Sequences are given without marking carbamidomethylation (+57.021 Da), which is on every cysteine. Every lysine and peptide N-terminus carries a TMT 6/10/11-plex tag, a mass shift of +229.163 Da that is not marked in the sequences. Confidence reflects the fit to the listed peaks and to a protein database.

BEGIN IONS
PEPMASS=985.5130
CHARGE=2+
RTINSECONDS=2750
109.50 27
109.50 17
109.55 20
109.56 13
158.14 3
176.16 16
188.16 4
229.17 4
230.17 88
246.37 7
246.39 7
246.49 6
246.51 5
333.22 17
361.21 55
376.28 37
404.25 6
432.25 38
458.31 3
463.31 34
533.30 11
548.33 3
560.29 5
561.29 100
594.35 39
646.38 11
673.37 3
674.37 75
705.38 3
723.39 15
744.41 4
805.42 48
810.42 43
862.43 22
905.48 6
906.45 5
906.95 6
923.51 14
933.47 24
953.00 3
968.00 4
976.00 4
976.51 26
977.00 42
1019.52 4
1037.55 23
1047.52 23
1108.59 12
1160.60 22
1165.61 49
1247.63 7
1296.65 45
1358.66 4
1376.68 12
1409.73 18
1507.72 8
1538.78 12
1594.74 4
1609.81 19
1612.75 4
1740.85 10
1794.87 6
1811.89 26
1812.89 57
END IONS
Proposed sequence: MAEIMGANISEMSK (confidence 99%)
Mass error: +1.3 ppm | Explained intensity: 79% | Protein match: Iron-containing alcohol dehydrogenase (DQK91_21595, A0A6P1Z9T4) | Residues: 307-320 | Organism: Oceanidesulfovibrio marinus | Neutral mass: 1969.011 Da
Fragment matches: cleaved tag 230.17 | a1+ 333.22 | b1+ 361.21 | y1+ 376.28 | a2+ 404.25 | b2+ 432.25 | y2+ 463.31 | a3+ 533.30 | b3+ 561.29 | y3+ 594.35 | a4+ 646.38 | b4+ 674.37 | y4-H2O+ 705.38 | y4+ 723.39 | b5+ 805.42 | y5+ 810.42 | b6+ 862.43 | a7+ 905.48 | y6+ 923.51 | b7+ 933.47 | prec-H2O++ 976.51 | prec-NH3++ 977.00 | a8+ 1019.52 | y7+ 1037.55 | b8+ 1047.52 | y8+ 1108.59 | b9+ 1160.60 | y9+ 1165.61 | b10+ 1247.63 | y10+ 1296.65 | b11-H2O+ 1358.66 | b11+ 1376.68 | y11+ 1409.73 | b12+ 1507.72 | y12+ 1538.78 | b13+ 1594.74 | y13+ 1609.81

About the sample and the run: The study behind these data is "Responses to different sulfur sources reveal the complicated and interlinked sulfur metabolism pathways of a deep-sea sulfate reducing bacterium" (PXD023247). This one is from Oceanidesulfovibrio marinus. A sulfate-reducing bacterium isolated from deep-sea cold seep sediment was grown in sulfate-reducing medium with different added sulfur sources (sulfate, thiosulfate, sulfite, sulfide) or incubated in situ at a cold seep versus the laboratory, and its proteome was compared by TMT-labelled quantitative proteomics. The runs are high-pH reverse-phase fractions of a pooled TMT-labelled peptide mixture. Sample details: run type: fraction series; strain: CS1; material: cells. Protease: trypsin. Recorded with HCD fragmentation (instrument: Q Exactive Plus).